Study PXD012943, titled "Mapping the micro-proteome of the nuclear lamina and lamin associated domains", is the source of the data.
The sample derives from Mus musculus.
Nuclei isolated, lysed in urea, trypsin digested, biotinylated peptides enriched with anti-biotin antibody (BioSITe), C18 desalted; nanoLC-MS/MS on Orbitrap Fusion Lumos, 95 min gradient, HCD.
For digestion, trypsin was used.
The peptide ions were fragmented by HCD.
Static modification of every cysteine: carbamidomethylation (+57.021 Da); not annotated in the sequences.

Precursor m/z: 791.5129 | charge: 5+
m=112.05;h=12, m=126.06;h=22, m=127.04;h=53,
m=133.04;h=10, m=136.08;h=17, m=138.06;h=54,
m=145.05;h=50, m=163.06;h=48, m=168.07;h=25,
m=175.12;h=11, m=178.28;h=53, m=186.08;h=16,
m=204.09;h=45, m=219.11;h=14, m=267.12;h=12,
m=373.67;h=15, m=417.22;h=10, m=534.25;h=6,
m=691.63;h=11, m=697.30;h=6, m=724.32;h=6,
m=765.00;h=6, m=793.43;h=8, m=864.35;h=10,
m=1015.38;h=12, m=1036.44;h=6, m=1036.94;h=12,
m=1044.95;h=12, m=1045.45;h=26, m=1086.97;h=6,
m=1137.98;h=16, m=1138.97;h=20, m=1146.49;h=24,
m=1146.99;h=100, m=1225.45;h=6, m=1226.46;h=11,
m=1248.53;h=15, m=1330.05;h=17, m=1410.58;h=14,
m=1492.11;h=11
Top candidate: RHEEGHMLN[Glycan:HexNAc2Hex9]CTCFGQGR 90%
Mods: an N-glycan of composition HexNAc2Hex9 on N9; Molecular formula: C153H245N33O82S3; Backbone bonds with an ion: 4 of 16; Protein: Fibronectin (Fn1, P11276); Residues: 534-550; Protein's organism: Mus musculus
Peak annotations:
m=112.05;h=12 <n/a>, m=126.06;h=22 <n/a>, m=127.04;h=53 <n/a>,
m=133.04;h=10 <immonium C(cam)>, m=136.08;h=17 <n/a>, m=138.06;h=54 <ox HexNAc fragment>,
m=145.05;h=50 <n/a>, m=163.06;h=48 <n/a>, m=168.07;h=25 <ox HexNAc-2H2O>,
m=175.12;h=11 <y1>, m=178.28;h=53 <n/a>, m=186.08;h=16 <ox HexNAc-H2O>,
m=204.09;h=45 <ox HexNAc>, m=219.11;h=14 <n/a>, m=267.12;h=12 <n/a>,
m=373.67;h=15 <b6^2>, m=417.22;h=10 <y4>, m=534.25;h=6 <b4-H2O>,
m=691.63;h=11 <n/a>, m=697.30;h=6 <n/a>, m=724.32;h=6 <y6>,
m=765.00;h=6 <n/a>, m=793.43;h=8 <n/a>, m=864.35;h=10 <n/a>,
m=1015.38;h=12 <n/a>, m=1036.44;h=6 <n/a>, m=1036.94;h=12 <n/a>,
m=1044.95;h=12 <Y0^2>, m=1045.45;h=26 <Y0^2 iso1>, m=1086.97;h=6 <n/a>,
m=1137.98;h=16 <n/a>, m=1138.97;h=20 <n/a>, m=1146.49;h=24 <Y1^2>,
m=1146.99;h=100 <n/a>, m=1225.45;h=6 <n/a>, m=1226.46;h=11 <n/a>,
m=1248.53;h=15 <n/a>, m=1330.05;h=17 <n/a>, m=1410.58;h=14 <n/a>,
m=1492.11;h=11 <n/a>